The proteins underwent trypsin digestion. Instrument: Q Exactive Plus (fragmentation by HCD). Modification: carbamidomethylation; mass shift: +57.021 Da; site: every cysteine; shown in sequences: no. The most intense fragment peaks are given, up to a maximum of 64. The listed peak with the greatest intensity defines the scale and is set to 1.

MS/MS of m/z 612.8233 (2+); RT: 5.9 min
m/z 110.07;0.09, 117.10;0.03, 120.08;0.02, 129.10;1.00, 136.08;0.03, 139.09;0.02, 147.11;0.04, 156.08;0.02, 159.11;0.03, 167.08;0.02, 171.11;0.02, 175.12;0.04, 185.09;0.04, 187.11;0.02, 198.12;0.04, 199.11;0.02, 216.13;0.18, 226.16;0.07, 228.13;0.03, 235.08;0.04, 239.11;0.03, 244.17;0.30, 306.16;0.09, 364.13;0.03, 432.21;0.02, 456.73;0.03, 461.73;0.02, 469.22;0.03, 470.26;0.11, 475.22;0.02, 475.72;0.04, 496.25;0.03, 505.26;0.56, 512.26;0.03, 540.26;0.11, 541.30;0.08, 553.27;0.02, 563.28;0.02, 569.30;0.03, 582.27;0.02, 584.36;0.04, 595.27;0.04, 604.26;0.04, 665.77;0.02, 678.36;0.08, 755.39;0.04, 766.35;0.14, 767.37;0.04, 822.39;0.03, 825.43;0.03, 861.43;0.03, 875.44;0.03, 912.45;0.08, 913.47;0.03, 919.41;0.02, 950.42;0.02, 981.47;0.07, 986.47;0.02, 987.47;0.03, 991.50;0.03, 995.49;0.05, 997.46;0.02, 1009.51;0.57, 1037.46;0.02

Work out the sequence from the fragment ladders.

The 2+ precursor ion, m/z 612.8233, has neutral mass 1223.632 Da.

Reading the y ions from the C-terminus, with water plus a proton (19.018) as the start:
y1 147.11: +128.09 = K
y2 244.17: +97.06 = P
y4 470.26: +226.09 = maybe E + P; order not shown
y5 541.30: +71.04 = A
y6 678.36: +137.06 = H
y7 825.43: +147.07 = F
y8 912.45: +87.02 = S
y9 1009.51: +97.06 = P
Last y ion to MH+: 215.13 = maybe K + S; order not shown

Series: b; read from: N-terminus; start: a proton (1.007):
b2 216.13: +215.12 = maybe K + S; order not shown
b? 755.39: +539.26 = an unresolved gap
b? 981.47: +226.08 = maybe E + P; order not shown
How far from the last b ion to MH+ minus water? 225.16 = maybe K + P; order not shown

These singly charged ions give only part of the sequence: (215.12 Da)PSFHA(226.08 Da)PK.

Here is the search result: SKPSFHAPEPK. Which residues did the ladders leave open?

SK accounts for the 215.12 gap (calc. 215.127).
PE accounts for the 226.08 gap (calc. 226.095).
The whole peptide comes to 1223.630 Da, against 1223.632 measured.

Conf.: near certain, 99%
Interpreted peaks: [(129.10, "y1-H2O"), (1009.51, "y9"), (505.26, "y9 2+"), (244.17, "y2"), (216.13, "b2"), (470.26, "y4"), (540.26, "int. PSFHA"), (110.07, "immonium H"), (912.45, "y8"), (541.30, "y5"), (678.36, "y6"), (981.47, "b9"), (226.16, "y2-H2O"), (198.12, "b2-H2O"), (147.11, "y1"), (755.39, "b7"), (185.09, "int. PS"), (991.50, "y9-H2O"), (496.25, "y9-H2O 2+"), (825.43, "y7"), (469.22, "int. PSFH"), (456.73, "y8 2+"), (569.30, "y10 2+"), (167.08, "int. PS-H2O"), (120.08, "immonium F"), (199.11, "b2-NH3")]